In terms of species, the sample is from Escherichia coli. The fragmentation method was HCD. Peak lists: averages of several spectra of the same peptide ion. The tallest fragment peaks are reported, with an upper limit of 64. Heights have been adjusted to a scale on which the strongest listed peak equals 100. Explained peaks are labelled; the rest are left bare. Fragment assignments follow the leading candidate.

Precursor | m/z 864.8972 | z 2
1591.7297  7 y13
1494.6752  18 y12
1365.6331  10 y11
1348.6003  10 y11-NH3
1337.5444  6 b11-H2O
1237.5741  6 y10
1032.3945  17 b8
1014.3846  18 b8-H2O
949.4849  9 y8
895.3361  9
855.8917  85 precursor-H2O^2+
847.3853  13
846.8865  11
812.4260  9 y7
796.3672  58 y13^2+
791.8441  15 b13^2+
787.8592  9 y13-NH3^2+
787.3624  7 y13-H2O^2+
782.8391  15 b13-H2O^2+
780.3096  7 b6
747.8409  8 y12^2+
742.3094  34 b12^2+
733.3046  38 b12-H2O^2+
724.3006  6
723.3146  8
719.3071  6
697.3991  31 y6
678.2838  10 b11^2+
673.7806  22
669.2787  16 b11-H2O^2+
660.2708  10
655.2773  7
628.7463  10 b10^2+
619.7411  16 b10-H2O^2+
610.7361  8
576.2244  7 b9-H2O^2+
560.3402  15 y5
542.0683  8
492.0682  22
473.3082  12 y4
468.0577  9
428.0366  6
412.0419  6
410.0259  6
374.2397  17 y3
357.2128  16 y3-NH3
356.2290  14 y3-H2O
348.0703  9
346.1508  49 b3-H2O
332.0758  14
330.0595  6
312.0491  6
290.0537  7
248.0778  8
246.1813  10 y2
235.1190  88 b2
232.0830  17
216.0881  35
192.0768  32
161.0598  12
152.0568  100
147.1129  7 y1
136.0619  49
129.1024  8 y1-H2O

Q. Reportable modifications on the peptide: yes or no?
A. Yes. Modification entry: carbamidomethylation on C5.

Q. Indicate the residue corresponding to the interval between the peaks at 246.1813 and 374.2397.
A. A residue mass of 128.0586, that of glutamine (Q), matches the observed gap of 128.0584.

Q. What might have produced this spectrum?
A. HPEQC[Carbamidomethyl]QHDHSVQVK (secure)

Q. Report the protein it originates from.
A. Zinc uptake regulation protein (zur, P0AC51), residues 154 to 167.

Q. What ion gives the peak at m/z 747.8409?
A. m/z 747.8409 is due to y12^2+, that is, the last 12 residues (EQCQHDHSVQVK), charge 2+.

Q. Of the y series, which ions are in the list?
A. y1, y2, y3, y4, y5, y6, y7, y8, y10, y11, y12 and y13.

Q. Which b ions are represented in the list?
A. b2, b6, b8, b10, b11, b12 and b13.